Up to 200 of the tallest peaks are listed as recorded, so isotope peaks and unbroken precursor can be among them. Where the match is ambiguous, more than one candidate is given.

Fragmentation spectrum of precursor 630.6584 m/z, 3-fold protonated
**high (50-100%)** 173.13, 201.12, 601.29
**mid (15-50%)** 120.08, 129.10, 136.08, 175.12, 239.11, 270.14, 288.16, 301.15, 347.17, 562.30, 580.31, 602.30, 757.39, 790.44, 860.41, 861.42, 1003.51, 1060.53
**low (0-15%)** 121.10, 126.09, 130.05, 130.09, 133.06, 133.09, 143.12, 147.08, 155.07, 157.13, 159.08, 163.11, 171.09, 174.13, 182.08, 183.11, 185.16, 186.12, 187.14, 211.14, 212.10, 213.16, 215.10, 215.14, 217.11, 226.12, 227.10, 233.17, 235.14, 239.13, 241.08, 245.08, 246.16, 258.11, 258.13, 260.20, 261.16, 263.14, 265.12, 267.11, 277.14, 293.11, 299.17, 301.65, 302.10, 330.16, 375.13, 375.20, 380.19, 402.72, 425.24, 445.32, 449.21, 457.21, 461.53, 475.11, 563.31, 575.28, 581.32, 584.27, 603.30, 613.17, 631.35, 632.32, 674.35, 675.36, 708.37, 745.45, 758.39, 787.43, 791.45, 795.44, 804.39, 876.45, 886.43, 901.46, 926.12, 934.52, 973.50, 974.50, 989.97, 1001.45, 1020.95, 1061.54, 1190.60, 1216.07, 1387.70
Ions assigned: {"175.12": "y1", "246.16": "y2", "267.11": "b2", "301.15": "y5(2+)", "301.65": "y5(2+) isotope", "302.10": "int DEG", "375.20": "y3", "380.19": "b3", "425.24": "int PLVD", "449.21": "b4-H2O", "562.30": "b5-H2O", "563.31": "b5-H2O isotope", "580.31": "b5", "581.32": "b5 isotope", "584.27": "y5-NH3", "601.29": "y5", "602.30": "y5 isotope", "603.30": "y5 2nd isotope", "757.39": "y7", "758.39": "y7 isotope", "790.44": "b7", "791.45": "b7 isotope", "886.43": "y8", "1001.45": "y9", "1190.60": "b11"}
Possible identities:
1. EHLSLPLVDEGVPEEAR, 99%
PTMs: none | Elemental formula: C82H132N22O29 | Cleavages seen: 12 of 16 | Taxon: Homo sapiens | Measured neutral mass: 1888.953 Da
Looks chimeric with: SLSLGEVLDGDR (2+, m/z 630.83): b2 201.12, b3 288.16, y3 347.17, y5 575.28, y6 674.35, y8 860.41, y9 973.50, y10 1060.53

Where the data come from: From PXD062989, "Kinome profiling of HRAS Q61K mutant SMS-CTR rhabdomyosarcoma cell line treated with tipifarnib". The sample originates from Homo sapiens. Proteolytic enzyme: trypsin. Precursors were fragmented using HCD; instrument: Q Exactive HF.